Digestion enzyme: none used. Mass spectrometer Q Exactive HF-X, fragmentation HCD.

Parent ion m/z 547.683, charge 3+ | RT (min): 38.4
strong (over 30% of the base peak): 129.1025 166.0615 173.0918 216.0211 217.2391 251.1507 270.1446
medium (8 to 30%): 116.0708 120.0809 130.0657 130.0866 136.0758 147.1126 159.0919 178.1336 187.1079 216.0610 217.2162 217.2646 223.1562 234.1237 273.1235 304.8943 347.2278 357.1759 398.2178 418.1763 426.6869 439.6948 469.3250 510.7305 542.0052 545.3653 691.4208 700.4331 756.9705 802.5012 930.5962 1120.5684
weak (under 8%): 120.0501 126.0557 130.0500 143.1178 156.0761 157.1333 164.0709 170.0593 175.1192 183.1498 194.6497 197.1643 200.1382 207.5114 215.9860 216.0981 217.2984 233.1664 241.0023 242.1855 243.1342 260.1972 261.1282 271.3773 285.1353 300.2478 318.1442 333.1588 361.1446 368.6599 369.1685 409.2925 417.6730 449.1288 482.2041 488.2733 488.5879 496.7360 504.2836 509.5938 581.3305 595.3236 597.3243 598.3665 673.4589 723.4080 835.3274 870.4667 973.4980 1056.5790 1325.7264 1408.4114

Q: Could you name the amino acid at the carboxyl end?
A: Lysine, symbol K.

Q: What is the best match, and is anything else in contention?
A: KLENLIKEKVVSLK 0.99

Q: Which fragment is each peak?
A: 147.1126 (y1), 260.1972 (y2), 347.2278 (y3), 545.3653 (y5), 673.4589 (y6), 802.5012 (y7), 930.5962 (y8), 700.4331 (y12++), 756.9705 (y13++), 242.1855 (b2), 691.4208 (b12++), 129.1025 (y1-H2O), 130.0866 (y1-NH3), 581.3305 (b5-NH3), 542.0052 (precursor-NH3+++)

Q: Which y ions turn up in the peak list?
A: y1, y2, y3, y5, y6, y7, y8, y12 and y13.